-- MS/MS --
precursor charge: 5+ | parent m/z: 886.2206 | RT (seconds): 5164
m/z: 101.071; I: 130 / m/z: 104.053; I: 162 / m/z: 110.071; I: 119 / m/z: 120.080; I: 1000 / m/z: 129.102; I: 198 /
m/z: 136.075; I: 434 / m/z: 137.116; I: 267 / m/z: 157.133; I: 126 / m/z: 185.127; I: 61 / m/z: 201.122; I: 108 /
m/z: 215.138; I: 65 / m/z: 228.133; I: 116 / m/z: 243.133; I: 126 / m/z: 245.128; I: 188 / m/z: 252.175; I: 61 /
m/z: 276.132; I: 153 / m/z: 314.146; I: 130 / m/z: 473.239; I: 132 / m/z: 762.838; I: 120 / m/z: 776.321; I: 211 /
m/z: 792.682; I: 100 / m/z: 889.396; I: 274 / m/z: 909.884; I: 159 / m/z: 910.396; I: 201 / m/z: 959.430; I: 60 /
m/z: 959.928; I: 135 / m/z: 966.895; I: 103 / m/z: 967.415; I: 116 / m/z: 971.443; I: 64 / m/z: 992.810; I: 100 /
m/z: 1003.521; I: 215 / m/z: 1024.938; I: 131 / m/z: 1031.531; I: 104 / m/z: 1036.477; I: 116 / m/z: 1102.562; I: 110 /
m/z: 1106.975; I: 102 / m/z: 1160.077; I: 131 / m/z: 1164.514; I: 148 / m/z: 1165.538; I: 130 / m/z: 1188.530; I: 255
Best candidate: AAFNSGKVDIVAINDPFIDLNYMVYMFQ(deam)YDSTHGKFHGT
Estimated probability: 25%
Other candidates: AAFNSGKVDIVAINDPFIDLNYMVYMFQYDSTHGKFHGT as its M+1 isotope (20%); AAFNSGKVDIVAIN(deam)DPFIDLNYMVYMFQYDSTHGKFHGT (10%); AAFNSGKVDIVAINDPFIDLN(deam)YMVYMFQYDSTHGKFHGT (5%)
Measured neutral mass: 4426.067 Da
Peak labels under the best match: 314.146 -> y3; 910.396 -> y15^2; 959.928 -> y16^2; 1106.975 -> y18^2; 971.443 -> y24^3; 1003.521 -> b10; 157.133 -> internal-AI-CO; 185.127 -> internal-AI; 228.133 -> internal-IN; 245.128 -> internal-PF; 473.239 -> internal-DPFI; 104.053 -> imm. M; 110.071 -> imm. H; 120.080 -> imm. F; 136.075 -> imm. Y

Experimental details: The specimen is from Homo sapiens. Conditions of this sample: material: cell lysate; method: SILAC, Q Exactive; silac pair: MCF-10A vs MCF-7. The technique used to fragment the peptides was HCD.